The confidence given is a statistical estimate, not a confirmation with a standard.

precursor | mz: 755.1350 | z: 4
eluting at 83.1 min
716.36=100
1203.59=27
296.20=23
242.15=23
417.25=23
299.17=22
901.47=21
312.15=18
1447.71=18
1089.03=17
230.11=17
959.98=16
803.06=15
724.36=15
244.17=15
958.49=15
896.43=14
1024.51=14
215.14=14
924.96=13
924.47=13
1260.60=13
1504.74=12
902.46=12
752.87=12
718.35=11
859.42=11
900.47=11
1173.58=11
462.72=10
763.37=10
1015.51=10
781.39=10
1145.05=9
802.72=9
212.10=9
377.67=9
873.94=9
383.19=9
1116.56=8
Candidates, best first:
- VTLQGLTQEEATK(cam)NPFSSQGKPSDIER (likely, 75%)
- VTLQGLTQEEATKNPFSSQGK(cam)PSDIER (long shot, 15%)
The doubt is over which residue is modified.
Protein match: SoxAX cytochrome complex subunit A (soxA, Q1LHT4); Residues: 129-155; Species: Cupriavidus metallidurans; Measured neutral mass: 3016.511 Da
Assignments for the first candidate:
716.36=100 (y6+)
1203.59=27 (y11+)
296.20=23 (b3-H2O+)
242.15=23 (internal LQ)
417.25=23 (y3+)
299.17=22 (internal LQG)
901.47=21 (y8+)
312.15=18 (n/a)
1447.71=18 (y13+)
1089.03=17 (y19++)
230.11=17 (internal TQ)
959.98=16 (y17++)
803.06=15 (y21+++ isotope)
724.36=15 (y13++)
244.17=15 (n/a)
958.49=15 (n/a)
896.43=14 (n/a)
1024.51=14 (y18++)
215.14=14 (internal TL)
924.96=13 (n/a)
924.47=13 (y16++)
1260.60=13 (n/a)
1504.74=12 (n/a)
902.46=12 (n/a)
752.87=12 (n/a)
718.35=11 (n/a)
859.42=11 (y23+++)
900.47=11 (n/a)
1173.58=11 (n/a)
462.72=10 (n/a)
763.37=10 (n/a)
1015.51=10 (y18-H2O++)
781.39=10 (y14++)
1145.05=9 (n/a)
802.72=9 (y21+++)
212.10=9 (internal NP)
377.67=9 (n/a)
873.94=9 (y15++)
383.19=9 (n/a)
1116.56=8 (y10+)

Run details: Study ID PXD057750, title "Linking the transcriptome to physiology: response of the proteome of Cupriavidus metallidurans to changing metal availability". Species: Cupriavidus metallidurans CH34. Conditions of this sample: medium: Tris-buffered mineral salt medium with sodium gluconate. Protease for the digest: trypsin. Measured on Orbitrap Exploris 480 (HCD).